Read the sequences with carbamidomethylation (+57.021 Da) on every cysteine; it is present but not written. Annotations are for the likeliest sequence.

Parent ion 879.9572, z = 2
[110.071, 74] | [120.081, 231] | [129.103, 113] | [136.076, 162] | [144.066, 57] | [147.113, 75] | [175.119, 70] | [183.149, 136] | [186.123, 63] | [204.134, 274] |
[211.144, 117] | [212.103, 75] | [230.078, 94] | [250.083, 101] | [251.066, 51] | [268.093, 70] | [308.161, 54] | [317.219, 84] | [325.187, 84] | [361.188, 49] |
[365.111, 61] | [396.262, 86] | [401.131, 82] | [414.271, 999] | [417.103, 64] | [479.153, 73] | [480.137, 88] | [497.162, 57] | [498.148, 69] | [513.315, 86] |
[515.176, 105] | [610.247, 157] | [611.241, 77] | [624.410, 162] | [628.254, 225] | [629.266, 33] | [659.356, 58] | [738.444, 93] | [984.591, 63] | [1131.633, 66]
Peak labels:
| m/z | ion |
|---|---|
| 147.113 | y1 +K |
| 204.134 | y2 +G |
| 317.219 | y3 +L |
| 414.271 | y4 +P |
| 624.410 | y6 +PI |
| 738.444 | y7 +N |
| 984.591 | y9 +FV |
| 401.131 | b3 +(+42.01)-END |
| 515.176 | b4 +N |
| 628.254 | b5 +L |
| 129.103 | y1-H2O |
| 186.123 | y2-H2O |
| 396.262 | y4-H2O |
| 268.093 | b2-H2O |
| 497.162 | b4-H2O |
| 498.148 | b4-NH3 |
| 610.247 | b5-H2O |
| 144.066 | a1 |
| 183.149 | PI-CO internal |
| 211.144 | PI internal |
| 212.103 | NP internal |
| 230.078 | ND internal |
| 325.187 | NPI internal |
| 361.188 | FVN internal |
| 120.081 | F immonium |
Leading candidate: (+42.01)-ENDNLFFVNPIPLGK - firm
Precursor mass error: +0.6 ppm
Intensity explained: 76%
Precursor neutral mass: 1757.900 Da

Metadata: Organism(s): Homo sapiens. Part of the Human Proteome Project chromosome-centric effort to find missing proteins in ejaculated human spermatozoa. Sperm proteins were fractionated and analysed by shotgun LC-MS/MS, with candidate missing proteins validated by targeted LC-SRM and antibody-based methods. Sample conditions: material: ejaculated spermatozoa. The protease used was trypsin. Method used for fragmentation: HCD.